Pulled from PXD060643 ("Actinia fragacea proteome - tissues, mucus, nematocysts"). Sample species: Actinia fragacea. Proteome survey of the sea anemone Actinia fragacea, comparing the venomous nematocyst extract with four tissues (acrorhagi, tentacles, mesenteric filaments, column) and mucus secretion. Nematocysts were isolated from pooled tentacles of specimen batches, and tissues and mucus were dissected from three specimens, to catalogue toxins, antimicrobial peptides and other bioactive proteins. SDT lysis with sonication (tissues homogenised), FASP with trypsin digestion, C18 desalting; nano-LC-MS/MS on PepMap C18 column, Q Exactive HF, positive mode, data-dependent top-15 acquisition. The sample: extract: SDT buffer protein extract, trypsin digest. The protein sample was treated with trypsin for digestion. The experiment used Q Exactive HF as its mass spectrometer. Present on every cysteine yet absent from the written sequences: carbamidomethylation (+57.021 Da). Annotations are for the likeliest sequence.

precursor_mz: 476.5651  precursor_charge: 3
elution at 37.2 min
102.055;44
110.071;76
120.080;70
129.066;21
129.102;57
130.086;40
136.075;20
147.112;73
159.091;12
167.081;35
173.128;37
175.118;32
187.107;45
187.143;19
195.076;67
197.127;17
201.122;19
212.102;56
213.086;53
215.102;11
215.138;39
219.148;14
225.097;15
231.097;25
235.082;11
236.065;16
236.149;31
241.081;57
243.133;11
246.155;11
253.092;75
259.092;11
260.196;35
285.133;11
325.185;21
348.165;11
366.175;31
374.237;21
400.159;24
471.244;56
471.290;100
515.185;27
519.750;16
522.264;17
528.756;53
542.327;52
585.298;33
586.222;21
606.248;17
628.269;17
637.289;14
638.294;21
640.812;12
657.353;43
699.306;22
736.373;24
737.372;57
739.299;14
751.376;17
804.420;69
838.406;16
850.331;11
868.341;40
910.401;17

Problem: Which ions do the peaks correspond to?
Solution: 147.112: y_1 +K, 260.196: y_2 +I, 374.237: y_3 +N, 471.290: y_4 +P, 236.149: y_4^2, 542.327: y_5 +A, 657.353: y_6 +D, 804.420: y_7 +F, 471.244: y_8^2 +H, 528.756: y_9^2 +D, 585.298: y_10^2 +L, 259.092: b_2 +EE, 129.102: y_1-H2O, 130.086: y_1-NH3, 519.750: y_9-H2O^2, 640.812: y_11-H2O^2, 241.081: b_2-H2O, 606.248: b_5-H2O, 868.341: b_7-H2O, 102.055: a_1, 231.097: a_2, 212.102: PN internal, 215.138: EL-CO internal, 225.097: DH-CO internal, 243.133: EL internal, 253.092: DH internal, 285.133: HF internal, 325.185: PNI internal, 366.175: LDH internal, 400.159: DHF internal, 515.185: DHFD internal, 110.071: imm. H, 120.080: imm. F

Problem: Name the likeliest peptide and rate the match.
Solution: EELDHFDAPNIK
Probability: 99%

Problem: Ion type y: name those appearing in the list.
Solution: y1, y2, y3, y4, y5, y6, y7, y8, y9 and y10.

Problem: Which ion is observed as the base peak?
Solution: You are looking at y_4 at m/z 471.290, which corresponds to the last 4 residues (PNIK), charge 1+.

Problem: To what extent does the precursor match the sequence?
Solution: The calculated m/z is 476.5649, so the error is +0.4 ppm.

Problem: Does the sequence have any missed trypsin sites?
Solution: None present.